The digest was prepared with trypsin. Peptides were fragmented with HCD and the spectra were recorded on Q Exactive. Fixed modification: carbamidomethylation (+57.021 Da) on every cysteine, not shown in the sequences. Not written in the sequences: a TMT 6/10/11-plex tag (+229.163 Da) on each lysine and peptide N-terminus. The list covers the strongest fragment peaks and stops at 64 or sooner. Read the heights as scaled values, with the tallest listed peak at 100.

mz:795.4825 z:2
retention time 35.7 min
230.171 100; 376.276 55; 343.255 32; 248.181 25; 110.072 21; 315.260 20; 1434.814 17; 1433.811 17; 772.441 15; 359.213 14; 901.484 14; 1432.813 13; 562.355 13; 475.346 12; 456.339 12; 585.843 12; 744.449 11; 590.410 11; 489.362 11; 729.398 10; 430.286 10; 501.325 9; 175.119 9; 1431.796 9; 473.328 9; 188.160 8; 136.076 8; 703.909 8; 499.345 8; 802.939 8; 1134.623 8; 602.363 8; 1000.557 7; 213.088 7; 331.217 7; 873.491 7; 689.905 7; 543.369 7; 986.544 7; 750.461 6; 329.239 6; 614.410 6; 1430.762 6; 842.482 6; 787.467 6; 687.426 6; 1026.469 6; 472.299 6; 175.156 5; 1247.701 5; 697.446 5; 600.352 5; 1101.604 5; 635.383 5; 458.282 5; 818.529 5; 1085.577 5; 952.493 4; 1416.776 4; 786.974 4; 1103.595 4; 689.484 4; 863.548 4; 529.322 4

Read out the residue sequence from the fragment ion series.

Precursor record: m/z 795.4825 | charge 2+ | neutral mass 1588.950 Da.

Reading the y ions from the C-terminus, with water plus a proton (19.018) as the start:
y1 376.276: +357.258 = K(+229.16)
y2 489.362: +113.086 = L/I
y3 590.410: +101.048 = T
y4 689.484: +99.074 = V
y5 818.529: +129.045 = E
y(n) 1134.623: +316.094 = a stretch of undetermined residues
y(n) 1247.701: +113.078 = L/I
Remaining mass between the last y ion and MH+: 342.26 = L/I with the terminal +229.16

Starting from a proton (1.007), the b series reads from the N-terminus:
b1 343.255: +342.248 = L/I with the terminal +229.16
b2 456.339: +113.084 = L/I
b3 543.369: +87.030 = S
b5 772.441: +229.072 = a gap consistent with D + N
b6 901.484: +129.043 = E
b7 1000.557: +99.073 = V
b8 1101.604: +101.047 = T
Delta (MH+ - H2O - last b): 470.34 = a gap consistent with K(+229.16) + L/I

These singly charged ions give only part of the sequence: LLS[229.072 Da]EVTLK. Read L as L or I.

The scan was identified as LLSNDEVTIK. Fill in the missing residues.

Gap 229.072 -> ND (229.070)
The peptide's calculated mass is 1588.944 Da.

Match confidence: 99%
Explained peaks:
376.276 y1+ +K
489.362 y2+ +I
590.410 y3+ +T
689.484 y4+ +V
818.529 y5+ +E
1134.623 y8+ +SND
1247.701 y9+ +L
343.255 b1+ +L
456.339 b2+ +L
543.369 b3+ +S
772.441 b5+ +ND
901.484 b6+ +E
1000.557 b7+ +V
1101.604 b8+ +T
315.260 a1+
744.449 a5+
873.491 a6+
786.974 precursor-NH3++
230.171 cleaved tag